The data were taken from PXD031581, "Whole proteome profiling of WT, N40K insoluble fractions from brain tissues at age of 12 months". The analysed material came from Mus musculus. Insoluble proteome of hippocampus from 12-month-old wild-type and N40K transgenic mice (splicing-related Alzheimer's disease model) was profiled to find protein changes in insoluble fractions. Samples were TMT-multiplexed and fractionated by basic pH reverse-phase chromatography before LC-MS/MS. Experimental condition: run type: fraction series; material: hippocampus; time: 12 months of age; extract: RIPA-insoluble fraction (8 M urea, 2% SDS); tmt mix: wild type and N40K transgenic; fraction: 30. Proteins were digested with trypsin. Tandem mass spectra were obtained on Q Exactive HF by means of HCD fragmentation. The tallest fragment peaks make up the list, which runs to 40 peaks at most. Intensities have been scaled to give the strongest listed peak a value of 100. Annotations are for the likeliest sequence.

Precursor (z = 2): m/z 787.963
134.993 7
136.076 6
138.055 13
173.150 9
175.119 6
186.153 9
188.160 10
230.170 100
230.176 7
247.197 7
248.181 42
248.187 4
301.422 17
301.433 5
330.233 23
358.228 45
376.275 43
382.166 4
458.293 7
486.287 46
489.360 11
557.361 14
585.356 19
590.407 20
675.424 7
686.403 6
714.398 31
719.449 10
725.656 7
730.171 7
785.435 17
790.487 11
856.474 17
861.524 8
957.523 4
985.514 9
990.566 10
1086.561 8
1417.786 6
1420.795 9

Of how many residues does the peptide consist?
It has 10 residues.

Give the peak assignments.
376.28 -> y1 +K(+229.16) | 489.36 -> y2 +I | 590.41 -> y3 +T | 719.45 -> y4 +E | 790.49 -> y5 +A | 861.52 -> y6 +A | 990.57 -> y7 +E | 358.23 -> b1 +(+229.16)-Q | 486.29 -> b2 +Q | 585.36 -> b3 +V | 714.40 -> b4 +E | 785.44 -> b5 +A | 856.47 -> b6 +A | 985.51 -> b7 +E | 1086.56 -> b8 +T | 330.23 -> a1 | 458.29 -> a2 | 557.36 -> a3 | 686.40 -> a4 | 957.52 -> a7 | 230.17 -> intact tag

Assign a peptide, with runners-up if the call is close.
{"(+229.16)-QQVEAAETIK(+229.16)": "99%"}